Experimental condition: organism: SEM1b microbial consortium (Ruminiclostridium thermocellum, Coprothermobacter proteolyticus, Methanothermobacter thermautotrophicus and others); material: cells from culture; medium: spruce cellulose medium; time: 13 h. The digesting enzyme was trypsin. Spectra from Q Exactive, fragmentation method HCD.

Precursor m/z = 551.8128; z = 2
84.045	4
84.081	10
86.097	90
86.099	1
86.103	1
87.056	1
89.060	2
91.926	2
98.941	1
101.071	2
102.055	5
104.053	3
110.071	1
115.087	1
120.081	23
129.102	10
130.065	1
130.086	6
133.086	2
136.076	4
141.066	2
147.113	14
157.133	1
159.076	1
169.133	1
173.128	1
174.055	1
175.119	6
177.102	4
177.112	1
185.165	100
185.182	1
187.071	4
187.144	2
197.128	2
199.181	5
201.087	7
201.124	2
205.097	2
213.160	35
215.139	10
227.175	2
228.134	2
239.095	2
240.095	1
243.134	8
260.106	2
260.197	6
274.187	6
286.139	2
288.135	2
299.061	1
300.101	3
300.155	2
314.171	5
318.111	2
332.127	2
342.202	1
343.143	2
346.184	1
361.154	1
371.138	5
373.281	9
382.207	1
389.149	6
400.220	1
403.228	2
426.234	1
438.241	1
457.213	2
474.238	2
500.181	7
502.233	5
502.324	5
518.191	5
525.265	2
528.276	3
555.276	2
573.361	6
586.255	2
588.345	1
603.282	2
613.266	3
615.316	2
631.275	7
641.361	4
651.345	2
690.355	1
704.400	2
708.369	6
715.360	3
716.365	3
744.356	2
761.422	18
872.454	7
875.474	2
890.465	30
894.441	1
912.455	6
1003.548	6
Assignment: VLEGMAELIK
Confidence in the match: 99%
Close rivals: none
Mods: none | Calculated mass: 1101.6104 Da | Matched intensity: 71% | Bond coverage: 9 of 9 | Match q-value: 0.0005 | Measured neutral mass: 1101.611 Da | Residues whose order the peaks leave open: none
Peak labels:
- a2, 185.165
- immonium L/I, 86.097
- b2, 213.160
- y8, 890.465
- y7, 761.422
- y1, 147.113
- y1-18, 129.102
- LE-28 internal, 215.139
- immonium K-17, 84.081
- y3, 373.281
- LE internal, 243.134
- y8-18, 872.454
- AE internal, 201.087
- y5, 573.361
- y9, 1003.548
- y2, 260.197
- y1-17, 130.086
- EGMA internal, 389.149
- immonium E, 102.055
- LI-28 internal, 199.181
- y4, 502.324
- AEL internal, 314.171
- EG internal, 187.071
- immonium E-18, 84.045
- EGM-18 internal, 300.101
- immonium M, 104.053
- LEG internal, 300.155
- EGM internal, 318.111
- y6, 704.400
- GMA internal, 260.106
- LI internal, 227.175
- MAE internal, 332.127
- EG-28 internal, 159.076
- b3, 342.202
Probably mixed in: GDKVQLVGFGTFEVR (3+, m/z 551.30): y1 175.119, y2 274.187, b4 400.220, y3 403.228, b5 528.276, b6 641.361, y5 651.345, y6 708.369, y8 912.455